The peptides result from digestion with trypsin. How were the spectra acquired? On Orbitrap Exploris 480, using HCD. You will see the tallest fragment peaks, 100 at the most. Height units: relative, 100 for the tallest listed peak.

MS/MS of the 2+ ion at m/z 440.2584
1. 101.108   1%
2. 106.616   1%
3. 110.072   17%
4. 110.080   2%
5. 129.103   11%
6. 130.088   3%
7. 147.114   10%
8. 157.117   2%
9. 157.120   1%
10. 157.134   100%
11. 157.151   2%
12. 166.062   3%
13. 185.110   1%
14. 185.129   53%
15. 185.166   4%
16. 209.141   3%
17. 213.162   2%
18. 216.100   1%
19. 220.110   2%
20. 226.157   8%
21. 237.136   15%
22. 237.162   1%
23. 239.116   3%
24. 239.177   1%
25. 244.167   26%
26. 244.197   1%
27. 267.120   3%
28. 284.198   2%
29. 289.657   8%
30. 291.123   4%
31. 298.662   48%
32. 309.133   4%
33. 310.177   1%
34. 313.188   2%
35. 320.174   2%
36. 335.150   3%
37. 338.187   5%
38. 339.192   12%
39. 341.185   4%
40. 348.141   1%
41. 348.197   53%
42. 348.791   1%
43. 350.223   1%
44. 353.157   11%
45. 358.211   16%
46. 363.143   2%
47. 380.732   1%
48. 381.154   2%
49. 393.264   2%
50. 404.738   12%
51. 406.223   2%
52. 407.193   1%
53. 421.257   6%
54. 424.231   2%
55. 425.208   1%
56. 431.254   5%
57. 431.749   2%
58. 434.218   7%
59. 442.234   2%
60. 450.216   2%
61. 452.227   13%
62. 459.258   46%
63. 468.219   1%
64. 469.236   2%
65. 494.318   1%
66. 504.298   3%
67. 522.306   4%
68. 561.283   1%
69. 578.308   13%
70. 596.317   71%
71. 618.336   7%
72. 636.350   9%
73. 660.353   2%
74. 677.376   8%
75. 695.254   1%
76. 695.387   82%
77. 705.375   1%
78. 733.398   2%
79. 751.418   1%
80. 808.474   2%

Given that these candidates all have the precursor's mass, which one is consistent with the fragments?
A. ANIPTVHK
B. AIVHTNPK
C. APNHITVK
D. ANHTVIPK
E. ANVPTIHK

B fits best.

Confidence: 99%
Ions assigned: immonium K (101.108), immonium H (110.072), y1-H2O (129.103), y1-NH3 (130.088), y1 (147.114), a2 (157.134), b2 (185.129), int(IV-CO) (185.166), int(VH-CO) (209.141), int(IV) (213.162), int(TN) (216.100), y2-H2O (226.157), int(VH) (237.136), int(HT) (239.116), y2 (244.167), b3 (284.198), y5-H2O^2+ (289.657), y5^2+ (298.662), int(HTN-H2O) (335.150), y6-H2O^2+ (339.192), y3-NH3 (341.185), y6^2+ (348.197), int(HTN) (353.157), y3 (358.211), a4 (393.264), y7^2+ (404.738), b4 (421.257), prec-H2O^2+ (431.254), prec-NH3^2+ (431.749), y4-NH3 (442.234), int(VHTN) (452.227), y4 (459.258), b5-H2O (504.298), b5 (522.306), y5-H2O (578.308), y5 (596.317), b6-H2O (618.336), b6 (636.350), y6-H2O (677.376), y6 (695.387), b7 (733.398), y7 (808.474)